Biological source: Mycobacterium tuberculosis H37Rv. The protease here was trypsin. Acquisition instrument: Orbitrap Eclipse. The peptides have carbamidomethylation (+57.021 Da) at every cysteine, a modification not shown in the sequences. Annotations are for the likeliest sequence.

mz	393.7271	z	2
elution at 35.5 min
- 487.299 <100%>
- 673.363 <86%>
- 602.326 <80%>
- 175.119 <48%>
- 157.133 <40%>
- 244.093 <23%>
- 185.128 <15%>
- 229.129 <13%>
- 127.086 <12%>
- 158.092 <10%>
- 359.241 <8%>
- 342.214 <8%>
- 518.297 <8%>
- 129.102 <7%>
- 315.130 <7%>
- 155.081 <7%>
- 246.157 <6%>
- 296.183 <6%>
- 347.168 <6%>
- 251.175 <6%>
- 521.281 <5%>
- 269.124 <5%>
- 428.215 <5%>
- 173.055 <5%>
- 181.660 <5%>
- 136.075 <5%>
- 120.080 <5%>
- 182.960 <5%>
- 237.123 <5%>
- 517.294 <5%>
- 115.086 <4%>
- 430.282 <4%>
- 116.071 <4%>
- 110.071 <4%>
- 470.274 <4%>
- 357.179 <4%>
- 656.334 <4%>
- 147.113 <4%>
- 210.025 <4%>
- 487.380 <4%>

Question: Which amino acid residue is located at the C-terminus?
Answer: R, that is, arginine.

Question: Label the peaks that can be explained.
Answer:
| m/z | ion |
|---|---|
| 157.133 | a2 |
| 158.092 | y1-NH3 |
| 175.119 | y1 |
| 185.128 | b2 |
| 229.129 | y2-NH3 |
| 244.093 | DQ internal |
| 246.157 | y2 |
| 315.130 | ADQ internal |
| 342.214 | y3-NH3 |
| 357.179 | DQL internal |
| 359.241 | y3 |
| 428.215 | b4 |
| 470.274 | y4-NH3 |
| 487.299 | y4 |
| 602.326 | y5 |
| 656.334 | y6-NH3 |
| 673.363 | y6 |

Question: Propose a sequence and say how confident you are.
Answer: IADQLAR
Est. probability: 85%
Other contenders: IADQIAR (prob. 10%)
The sequence fits with Ile and with Leu.

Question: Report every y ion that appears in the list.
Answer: y1, y2, y3, y4, y5 and y6.